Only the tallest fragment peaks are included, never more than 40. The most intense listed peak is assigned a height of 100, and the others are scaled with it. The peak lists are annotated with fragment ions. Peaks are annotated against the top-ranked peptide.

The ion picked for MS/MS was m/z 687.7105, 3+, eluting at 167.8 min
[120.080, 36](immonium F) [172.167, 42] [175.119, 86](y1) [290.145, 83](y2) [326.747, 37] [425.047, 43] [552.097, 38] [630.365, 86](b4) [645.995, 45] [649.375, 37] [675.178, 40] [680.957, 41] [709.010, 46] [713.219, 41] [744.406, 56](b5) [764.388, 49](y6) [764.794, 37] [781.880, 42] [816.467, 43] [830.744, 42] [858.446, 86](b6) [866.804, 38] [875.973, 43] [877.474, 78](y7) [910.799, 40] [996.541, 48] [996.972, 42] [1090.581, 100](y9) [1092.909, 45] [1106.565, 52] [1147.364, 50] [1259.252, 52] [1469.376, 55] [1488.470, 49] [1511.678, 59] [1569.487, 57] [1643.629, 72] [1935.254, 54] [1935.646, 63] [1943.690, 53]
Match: [+229.1629]-AITDNNINVIFVIDDR
Probability correct: 99%
Other candidates: none close
PTMs: a TMT 6/10/11-plex tag on the N-terminus; Molecular formula: C88[13C]4H150N23[15N]O29; Mass error: -0.4 ppm; Explained intensity: 31%; Protein: Integrin beta (MGAL_10B063818, A0A8B6D8N2); Species: Mytilus galloprovincialis; Order not fixed by the main ion series: A1-D4, N8-V9, F11-D14

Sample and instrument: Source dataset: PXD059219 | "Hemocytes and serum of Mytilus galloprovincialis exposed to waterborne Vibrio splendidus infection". Source organism: Mytilus galloprovincialis. Mediterranean mussels were challenged with waterborne Vibrio splendidus for 24 hours and hemolymph proteomes were compared with unchallenged controls. Hemocytes and serum were analysed separately, each as a TMT 10-plex of 5 control and 5 infected pools, fractionated into 8 high-pH fractions. Experimental condition: run type: fraction series; material: hemocytes; tmt mix: 5 control and 5 Vibrio splendidus infected pools; fraction: high pH fraction 5. Cleaved with trypsin. Mass spectrometer: LTQ Orbitrap Elite.